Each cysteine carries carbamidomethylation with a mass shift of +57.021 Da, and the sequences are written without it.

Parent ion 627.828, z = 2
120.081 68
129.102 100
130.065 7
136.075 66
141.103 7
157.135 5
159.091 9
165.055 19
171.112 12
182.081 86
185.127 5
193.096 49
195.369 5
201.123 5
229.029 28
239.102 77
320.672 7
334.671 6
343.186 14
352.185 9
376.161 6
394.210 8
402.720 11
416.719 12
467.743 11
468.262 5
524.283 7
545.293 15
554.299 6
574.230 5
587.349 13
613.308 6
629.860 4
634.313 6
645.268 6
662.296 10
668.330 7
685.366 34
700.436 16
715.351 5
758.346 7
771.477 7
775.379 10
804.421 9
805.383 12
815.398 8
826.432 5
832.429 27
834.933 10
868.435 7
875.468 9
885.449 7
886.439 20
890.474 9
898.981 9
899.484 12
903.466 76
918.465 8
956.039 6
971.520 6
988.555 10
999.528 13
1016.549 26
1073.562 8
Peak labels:
m/z 182.081: y1 +Y
m/z 239.102: y2 +G
m/z 352.185: y3 +L
m/z 685.366: b6
m/z 343.186: b6++
m/z 832.429: b7 +F
m/z 416.719: b7++
m/z 903.466: b8 +A
m/z 1016.549: b9 +L
m/z 1073.562: b10 +G
m/z 554.299: b5-NH3
m/z 668.330: b6-NH3
m/z 334.671: b6-NH3++
m/z 815.398: b7-NH3
m/z 885.449: b8-H2O
m/z 886.439: b8-NH3
m/z 999.528: b9-NH3
m/z 875.468: a8
m/z 988.555: a9
m/z 157.135: internal AL-CO
m/z 171.112: internal LG
m/z 185.127: internal AL
m/z 201.123: internal LS
m/z 376.161: internal NNF
m/z 120.081: imm. F
m/z 136.075: imm. Y
Peptide matches:
- KLSQNNFALGY - 99%
PTMs: none
Elemental formula: C57H87N15O17
Calculated monoisotopic mass: 1253.6404 Da
Share of listed intensity explained: 57%
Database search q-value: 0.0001
Source protein: Non-selective voltage-gated ion channel VDAC3 (VDAC3, Q9Y277)
Residues: 163-173
Organism: Homo sapiens
Stretches of unproven order: K1-N6

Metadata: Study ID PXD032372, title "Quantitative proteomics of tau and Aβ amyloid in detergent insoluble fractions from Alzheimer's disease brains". Organism(s): Homo sapiens. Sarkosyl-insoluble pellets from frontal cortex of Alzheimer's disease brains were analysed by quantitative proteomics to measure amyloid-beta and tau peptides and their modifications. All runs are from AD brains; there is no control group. Sample details: material: frontal cortex; clinical group: Alzheimer's disease. The digesting enzyme was Lys-N. Fragmentation: HCD; instrument: Orbitrap Eclipse.